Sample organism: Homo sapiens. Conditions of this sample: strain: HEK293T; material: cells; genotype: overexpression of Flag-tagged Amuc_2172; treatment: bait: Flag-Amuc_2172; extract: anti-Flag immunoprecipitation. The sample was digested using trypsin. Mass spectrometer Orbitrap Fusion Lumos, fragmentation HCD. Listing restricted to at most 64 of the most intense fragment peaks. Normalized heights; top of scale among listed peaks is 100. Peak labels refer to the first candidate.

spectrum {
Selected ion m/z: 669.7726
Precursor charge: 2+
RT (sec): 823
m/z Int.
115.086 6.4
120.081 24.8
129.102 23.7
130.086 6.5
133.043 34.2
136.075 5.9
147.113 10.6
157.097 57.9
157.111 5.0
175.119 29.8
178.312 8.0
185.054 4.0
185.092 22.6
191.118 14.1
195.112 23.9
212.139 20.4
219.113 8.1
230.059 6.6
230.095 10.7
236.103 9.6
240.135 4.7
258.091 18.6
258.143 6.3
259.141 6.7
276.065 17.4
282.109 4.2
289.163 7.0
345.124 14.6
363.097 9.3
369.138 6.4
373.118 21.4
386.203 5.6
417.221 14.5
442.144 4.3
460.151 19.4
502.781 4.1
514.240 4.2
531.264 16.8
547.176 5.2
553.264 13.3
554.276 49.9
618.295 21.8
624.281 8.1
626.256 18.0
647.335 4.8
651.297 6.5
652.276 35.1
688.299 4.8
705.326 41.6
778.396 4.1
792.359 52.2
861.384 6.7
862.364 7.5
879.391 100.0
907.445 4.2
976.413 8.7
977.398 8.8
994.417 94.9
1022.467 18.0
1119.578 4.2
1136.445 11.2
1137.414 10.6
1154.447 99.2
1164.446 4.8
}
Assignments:
175.119 y1
289.163 y2
417.221 y4
531.264 y5
618.295 y6
705.326 y7
792.359 y8
879.391 y9
994.417 y10
1154.447 y11
626.256 y12++
185.092 b2
345.124 b3
460.151 b4
547.176 b5
514.240 y5-NH3
688.299 y7-NH3
861.384 y9-H2O
862.364 y9-NH3
976.413 y10-H2O
977.398 y10-NH3
1136.445 y11-H2O
1137.414 y11-NH3
442.144 b4-H2O
157.097 a2
230.095 int PC(cam)-CO
258.091 int PC(cam)
276.065 int C(cam)D
363.097 int C(cam)DS
373.118 int PC(cam)D
133.043 C(cam) immonium
First choice: SPC(cam)DSSSSNGANR
Assignment confidence: very high, 99%
Competing matches: none close
Error: +3.0 ppm; Backbone bonds with an ion: 11 of 12; Residues the ladder does not order: G10-A11